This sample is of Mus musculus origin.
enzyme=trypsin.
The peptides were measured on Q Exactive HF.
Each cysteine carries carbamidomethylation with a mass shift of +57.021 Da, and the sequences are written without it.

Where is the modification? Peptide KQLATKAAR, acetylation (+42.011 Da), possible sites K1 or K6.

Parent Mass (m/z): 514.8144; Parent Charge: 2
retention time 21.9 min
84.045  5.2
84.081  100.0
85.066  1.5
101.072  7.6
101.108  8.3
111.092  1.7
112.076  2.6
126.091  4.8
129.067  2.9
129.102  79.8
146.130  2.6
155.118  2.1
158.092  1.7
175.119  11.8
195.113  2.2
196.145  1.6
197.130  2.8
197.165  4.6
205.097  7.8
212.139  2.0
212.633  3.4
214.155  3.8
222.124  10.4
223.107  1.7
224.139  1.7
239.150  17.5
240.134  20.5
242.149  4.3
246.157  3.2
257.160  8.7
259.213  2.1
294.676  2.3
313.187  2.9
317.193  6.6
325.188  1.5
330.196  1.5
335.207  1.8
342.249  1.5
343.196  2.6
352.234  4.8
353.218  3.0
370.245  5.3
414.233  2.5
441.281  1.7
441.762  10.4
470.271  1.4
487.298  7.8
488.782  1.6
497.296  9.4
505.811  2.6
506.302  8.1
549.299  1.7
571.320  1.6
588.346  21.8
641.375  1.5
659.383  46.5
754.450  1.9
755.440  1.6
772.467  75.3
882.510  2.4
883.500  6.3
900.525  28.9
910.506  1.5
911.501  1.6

Looking at y6 at 659.383, y7 at 772.467 and y8 at 900.525, the match is with K6, not with K1. Assigned site K6: KQLATK(ac)AAR.

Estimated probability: 0.99
Peak annotations: 84.045 -> immonium Q-NH3; 84.081 -> immonium K-NH3; 101.072 -> immonium Q; 101.108 -> a1; 126.091 -> immonium K(ac)-NH3; 158.092 -> y1-NH3; 175.119 -> y1; 212.139 -> b4-H2O++; 212.633 -> b4-NH3++; 214.155 -> internal QL-CO; 239.150 -> b2-H2O; 240.134 -> b2-NH3; 242.149 -> internal QL; 246.157 -> y2; 257.160 -> b2; 294.676 -> y5++; 313.187 -> internal QLA; 317.193 -> y3; 325.188 -> internal ATK(ac)-H2O; 330.196 -> y6++; 342.249 -> a3; 343.196 -> internal ATK(ac); 352.234 -> b3-H2O; 353.218 -> b3-NH3; 370.245 -> b3; 414.233 -> internal QLAT; 441.281 -> b4; 441.762 -> y8-H2O++; 470.271 -> y4-NH3; 487.298 -> y4; 505.811 -> precursor-H2O++; 506.302 -> precursor-NH3++; 571.320 -> y5-NH3; 588.346 -> y5; 641.375 -> y6-H2O; 659.383 -> y6; 754.450 -> y7-H2O; 755.440 -> y7-NH3; 772.467 -> y7; 882.510 -> y8-H2O; 883.500 -> y8-NH3; 900.525 -> y8